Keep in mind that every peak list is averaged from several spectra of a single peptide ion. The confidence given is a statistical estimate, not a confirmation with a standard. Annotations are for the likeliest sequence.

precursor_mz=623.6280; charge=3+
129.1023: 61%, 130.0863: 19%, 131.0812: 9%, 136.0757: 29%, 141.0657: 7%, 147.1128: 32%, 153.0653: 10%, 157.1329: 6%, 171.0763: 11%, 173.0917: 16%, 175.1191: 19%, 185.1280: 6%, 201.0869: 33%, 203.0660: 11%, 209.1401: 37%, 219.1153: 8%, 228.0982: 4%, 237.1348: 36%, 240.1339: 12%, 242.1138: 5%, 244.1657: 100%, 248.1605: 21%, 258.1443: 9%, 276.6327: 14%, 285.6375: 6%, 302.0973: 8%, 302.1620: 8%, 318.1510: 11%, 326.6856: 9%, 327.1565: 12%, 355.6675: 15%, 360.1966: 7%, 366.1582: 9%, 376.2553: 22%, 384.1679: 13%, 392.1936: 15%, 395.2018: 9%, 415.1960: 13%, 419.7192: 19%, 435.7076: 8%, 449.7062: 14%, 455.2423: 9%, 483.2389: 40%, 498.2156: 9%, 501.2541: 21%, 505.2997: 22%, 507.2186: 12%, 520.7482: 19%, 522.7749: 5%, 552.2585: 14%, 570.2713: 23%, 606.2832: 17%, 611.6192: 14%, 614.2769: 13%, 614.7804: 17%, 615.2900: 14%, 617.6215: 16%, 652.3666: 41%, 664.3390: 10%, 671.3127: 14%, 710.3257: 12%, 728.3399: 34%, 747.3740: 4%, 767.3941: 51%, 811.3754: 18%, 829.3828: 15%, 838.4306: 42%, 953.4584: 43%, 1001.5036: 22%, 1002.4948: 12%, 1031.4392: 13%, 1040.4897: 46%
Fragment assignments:
  147.1128 y1
  248.1605 y2
  376.2553 y3
  505.2997 y4
  652.3666 y5
  326.6856 y5^2+
  767.3941 y6
  838.4306 y7
  419.7192 y7^2+
  953.4584 y8
  1040.4897 y9
  520.7482 y9^2+
  237.1348 b2
  384.1679 b3
  483.2389 b4
  570.2713 b5
  285.6375 b5^2+
  671.3127 b6
  728.3399 b7
  829.3828 b8
  415.1960 b8^2+
  1031.4392 b10
  129.1023 y1-H2O
  130.0863 y1-NH3
  366.1582 b3-H2O
  552.2585 b5-H2O
  276.6327 b5-H2O^2+
  327.1565 b6-H2O^2+
  664.3390 b7-CH4SO
  710.3257 b7-H2O
  355.6675 b7-H2O^2+
  449.7062 b9-H2O^2+
  507.2186 b10-H2O^2+
  209.1401 a2
  455.2423 a4
  617.6215 precursor-H2O^3+
  203.0660 int SD
  240.1339 int EK-H2O
  258.1443 int EK
  302.0973 int DAD
Best match: HVM(+15.99)VSTGTSDADFEKTK - 99%
Molecular formula: C78H125N21O30S
Monoisotopic mass: 1867.8622 Da
Share of listed intensity explained: 64%
Protein match: GMP reductase (guaC, P60560)
Species: Escherichia coli
Stretches of unproven order: H1-V2

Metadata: Origin (species): Escherichia coli. Fragmentation method: HCD.